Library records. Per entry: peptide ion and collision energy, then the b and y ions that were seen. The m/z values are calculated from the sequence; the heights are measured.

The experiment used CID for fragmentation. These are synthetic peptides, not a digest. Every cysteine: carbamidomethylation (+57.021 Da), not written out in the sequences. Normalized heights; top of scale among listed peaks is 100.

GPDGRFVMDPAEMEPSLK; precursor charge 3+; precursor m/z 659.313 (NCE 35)
242.119; 2 = b5++ / 260.197; 1 = y2 / 270.108; 2 = b3 / 347.229; 2 = y3 /
352.686; 2 = y6++ / 365.188; 4 = b7++ / 417.207; 4 = y7++ / 430.708; 7 = b8++ /
444.282; 20 = y4 / 452.726; 3 = y8++ / 483.231; 5 = b5 / 488.221; 35 = b9++ /
501.252; 100 = y9++ / 536.748; 12 = b10++ / 558.766; 21 = y10++ / 572.266; 38 = b11++ /
573.324; 14 = y5 / 624.286; 9 = y11++ / 630.299; 4 = b6 / 636.788; 36 = b12++ /
673.820; 2 = y12++ / 702.308; 16 = b13++ / 704.365; 33 = y6 / 729.368; 13 = b7 /
747.354; 2 = y13++ / 766.829; 27 = b14++ / 815.355; 6 = b15++ / 825.405; 10 = y14++ /
833.407; 36 = y7 / 853.916; 7 = y15++ / 858.871; 11 = b16++ / 860.408; 14 = b8 /
904.444; 13 = y8 / 911.429; 6 = y16++ / 915.413; 9 = b17++ / 959.956; 2 = y17++ /
975.435; 43 = b9 / 1001.497; 23 = y9 / 1072.488; 3 = b10 / 1116.524; 5 = y10 /
1143.525; 4 = b11 / 1272.568; 1 = b12

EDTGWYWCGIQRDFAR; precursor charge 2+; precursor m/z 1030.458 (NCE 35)
393.224; 8 = y3 / 508.251; 2 = y4 / 654.817; 2 = y10++ / 736.349; 2 = y11++ /
857.899; 2 = y13++ / 907.883; 1 = b14++ / 908.423; 100 = y14++ / 962.517; 1 = y8 /
965.936; 9 = y15++ / 1552.664; 1 = b12 / 1667.691; 13 = b13 / 1885.796; 3 = b15

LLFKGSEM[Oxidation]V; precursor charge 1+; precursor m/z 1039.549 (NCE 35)
374.244; 6 = b3 / 502.339; 14 = b4 / 538.218; 2 = y5 / 559.360; 13 = b5 /
646.392; 21 = b6 / 666.313; 45 = y6 / 775.435; 100 = b7 / 813.381; 76 = y7 /
922.470; 69 = b8 / 926.465; 4 = y8

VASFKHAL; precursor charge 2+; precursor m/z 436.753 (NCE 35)
132.102; 3 = y1 / 171.113; 32 = b2 / 203.139; 15 = y2 / 258.145; 7 = b3 /
308.184; 2 = y5++ / 335.687; 8 = b6++ / 340.198; 14 = y3 / 351.700; 99 = y6++ /
371.206; 57 = b7++ / 387.219; 55 = y7++ / 405.213; 3 = b4 / 468.293; 12 = y4 /
533.308; 3 = b5 / 615.361; 18 = y5 / 670.367; 7 = b6 / 702.393; 100 = y6 /
741.404; 8 = b7 / 773.430; 16 = y7

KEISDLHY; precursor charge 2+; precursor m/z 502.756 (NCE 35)
182.081; 3 = y1 / 258.145; 5 = b2 / 319.140; 18 = y2 / 371.229; 8 = b3 /
412.219; 100 = b7++ / 432.224; 83 = y3 / 458.261; 3 = b4 / 547.251; 5 = y4 /
573.288; 81 = b5 / 634.283; 21 = y5 / 686.372; 38 = b6 / 747.367; 46 = y6 /
823.431; 10 = b7 / 876.410; 57 = y7

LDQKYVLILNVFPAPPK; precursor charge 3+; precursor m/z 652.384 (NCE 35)
229.118; 2 = b2 / 243.140; 4 = b4++ / 244.166; 11 = y2 / 255.158; 2 = y5++ /
324.671; 5 = b5++ / 328.692; 2 = y6++ / 341.218; 87 = y3 / 357.177; 2 = b3 /
374.205; 1 = b6++ / 412.255; 10 = y4 / 430.747; 5 = b7++ / 435.248; 7 = y8++ /
485.272; 5 = b4 / 487.289; 36 = b8++ / 491.790; 20 = y9++ / 509.308; 64 = y5 /
543.832; 28 = b9++ / 548.332; 10 = y10++ / 600.853; 66 = b10++ / 604.874; 6 = y11++ /
656.377; 6 = y6 / 723.921; 26 = b12++ / 747.404; 17 = b6 / 755.445; 27 = y7 /
772.448; 5 = b13++ / 799.987; 17 = y14++ / 807.966; 100 = b14++ / 856.493; 8 = b15++ /
860.488; 29 = b7 / 864.016; 7 = y15++ / 869.488; 56 = y8 / 905.019; 2 = b16++ /
921.530; 1 = y16++ / 973.572; 39 = b8 / 982.572; 14 = y9 / 1086.656; 13 = b9 /
1095.656; 2 = y10 / 1200.699; 3 = b10 / 1299.767; 2 = b11 / 1446.836; 1 = b12

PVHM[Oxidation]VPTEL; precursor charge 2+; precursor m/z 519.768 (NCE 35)
197.128; 3 = b2 / 261.145; 4 = y2 / 334.187; 3 = b3 / 339.176; 1 = b6++ /
362.192; 2 = y3 / 389.699; 6 = b7++ / 454.221; 100 = b8++ / 459.245; 66 = y4 /
481.223; 6 = b4 / 558.313; 2 = y5 / 580.291; 76 = b5 / 677.344; 4 = b6 /
705.349; 1 = y6 / 778.392; 14 = b7 / 907.434; 15 = b8

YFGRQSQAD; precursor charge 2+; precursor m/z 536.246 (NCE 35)
205.082; 16 = y2 / 311.139; 25 = b2 / 326.664; 3 = b5++ / 333.140; 4 = y3 /
352.670; 2 = y6++ / 368.160; 2 = b3 / 370.180; 2 = b6++ / 381.180; 2 = y7++ /
420.173; 12 = y4 / 434.209; 26 = b7++ / 454.715; 13 = y8++ / 469.728; 79 = b8++ /
524.262; 11 = b4 / 548.231; 2 = y5 / 652.320; 13 = b5 / 704.332; 8 = y6 /
739.352; 13 = b6 / 761.354; 100 = y7 / 867.411; 42 = b7 / 908.422; 6 = y8 /
938.448; 3 = b8

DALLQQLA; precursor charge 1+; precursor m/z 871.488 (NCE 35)
300.155; 1 = b3 / 413.239; 3 = b4 / 459.256; 5 = y4 / 541.298; 8 = b5 /
572.340; 5 = y5 / 669.357; 21 = b6 / 685.424; 6 = y6 / 756.461; 2 = y7 /
782.441; 100 = b7

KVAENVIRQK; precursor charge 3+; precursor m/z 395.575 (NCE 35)
147.113; 3 = y1 / 272.682; 3 = y4++ / 377.727; 9 = b7++ / 379.238; 8 = y6++ /
431.272; 6 = y3 / 443.759; 3 = y7++ / 455.777; 2 = b8++ / 479.277; 38 = y8++ /
519.806; 14 = b9++ / 528.812; 100 = y9++ / 542.293; 3 = b5 / 544.357; 9 = y4 /
641.362; 2 = b6

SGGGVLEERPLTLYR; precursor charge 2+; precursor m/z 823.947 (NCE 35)
259.104; 2 = b4 / 338.182; 3 = y2 / 358.172; 4 = b5 / 443.225; 2 = b9++ /
451.266; 5 = y3 / 459.780; 15 = y7++ / 471.256; 3 = b6 / 491.751; 2 = b10++ /
524.301; 32 = y8++ / 552.314; 6 = y4 / 588.822; 3 = y9++ / 598.817; 3 = b12++ /
600.299; 4 = b7 / 645.364; 4 = y10++ / 655.359; 2 = b13++ / 665.398; 3 = y5 /
694.898; 6 = y11++ / 723.409; 5 = y12++ / 729.341; 4 = b8 / 736.891; 14 = b14++ /
751.920; 13 = y13++ / 762.451; 70 = y6 / 780.431; 100 = y14++ / 885.442; 18 = b9 /
918.552; 7 = y7 / 982.495; 36 = b10 / 1047.595; 4 = y8 / 1095.579; 2 = b11 /
1176.637; 2 = y9 / 1196.627; 4 = b12 / 1309.711; 7 = b13 / 1445.811; 4 = y12 /
1472.774; 17 = b14 / 1502.833; 2 = y13